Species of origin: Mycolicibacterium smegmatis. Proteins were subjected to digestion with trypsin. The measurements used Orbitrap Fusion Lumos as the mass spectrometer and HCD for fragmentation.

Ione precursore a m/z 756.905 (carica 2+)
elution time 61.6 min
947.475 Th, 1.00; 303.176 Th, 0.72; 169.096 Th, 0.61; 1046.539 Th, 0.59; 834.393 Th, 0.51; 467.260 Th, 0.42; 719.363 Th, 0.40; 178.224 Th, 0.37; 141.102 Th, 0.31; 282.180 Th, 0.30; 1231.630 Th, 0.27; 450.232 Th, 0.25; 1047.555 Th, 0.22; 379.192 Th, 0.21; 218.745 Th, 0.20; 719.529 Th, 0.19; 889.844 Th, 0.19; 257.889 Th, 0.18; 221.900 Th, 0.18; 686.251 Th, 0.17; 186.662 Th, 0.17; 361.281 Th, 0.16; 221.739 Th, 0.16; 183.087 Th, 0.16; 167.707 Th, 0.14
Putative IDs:
- PALNAVLDSLTDQR [99%]
Modified residues: none; Chemical formula: C64H109N19O23; Share of listed intensity explained: 69%
Fragment ions: a2 = 141.102; b2 = 169.096; b3 = 282.180; y2 = 303.176; b4-17 = 379.192; b5-17 = 450.232; b5 = 467.260; y6 = 719.363; y7 = 834.393; y8 = 947.475; y9 = 1046.539; y11 = 1231.630